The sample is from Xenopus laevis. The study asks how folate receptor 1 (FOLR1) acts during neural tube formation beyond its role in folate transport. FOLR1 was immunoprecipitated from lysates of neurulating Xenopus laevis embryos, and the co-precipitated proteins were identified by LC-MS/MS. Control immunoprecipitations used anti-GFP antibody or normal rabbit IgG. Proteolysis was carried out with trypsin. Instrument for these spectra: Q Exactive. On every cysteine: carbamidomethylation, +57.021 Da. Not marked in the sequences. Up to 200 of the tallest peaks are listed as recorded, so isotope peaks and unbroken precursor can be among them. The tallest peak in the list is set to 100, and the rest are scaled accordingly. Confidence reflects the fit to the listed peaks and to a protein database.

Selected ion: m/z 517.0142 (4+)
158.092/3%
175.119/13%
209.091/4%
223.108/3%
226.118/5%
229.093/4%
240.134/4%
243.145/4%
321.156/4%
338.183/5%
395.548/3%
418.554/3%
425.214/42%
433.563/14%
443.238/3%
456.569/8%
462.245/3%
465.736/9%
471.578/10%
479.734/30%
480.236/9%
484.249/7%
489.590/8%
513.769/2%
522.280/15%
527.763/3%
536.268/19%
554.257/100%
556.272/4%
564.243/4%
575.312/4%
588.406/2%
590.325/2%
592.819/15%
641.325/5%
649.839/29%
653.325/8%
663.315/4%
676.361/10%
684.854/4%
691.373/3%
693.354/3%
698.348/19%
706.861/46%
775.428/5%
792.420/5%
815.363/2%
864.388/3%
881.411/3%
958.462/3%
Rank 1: NKNAQHQHILNNVESYR
Confidence: 99%
Mods: none | Molecular formula: C87H137N31O28 | Monoisotopic mass: 2064.0249 Da | Error: +1.3 ppm | Backbone bonds with an ion: 9 of 16 | Measured neutral mass: 2064.028 Da
Annotation: 158.092 is y1-NH3, 175.119 is y1, 226.118 is b2-NH3, 229.093 is NN internal, 243.145 is b2, 321.156 is y2-NH3, 338.183 is y2, 395.548 is b10^3+, 425.214 is y3, 433.563 is b11^3+, 471.578 is b12^3+, 479.734 is b8^2+, 480.236 is b8^2+ iso1, 527.763 is b9-NH3^2+, 554.257 is y4, 592.819 is b10^2+, 641.325 is b11-NH3^2+, 649.839 is b11^2+, 653.325 is y5, 698.348 is b12-NH3^2+, 706.861 is b12^2+, 864.388 is y7-NH3, 881.411 is y7, 958.462 is b8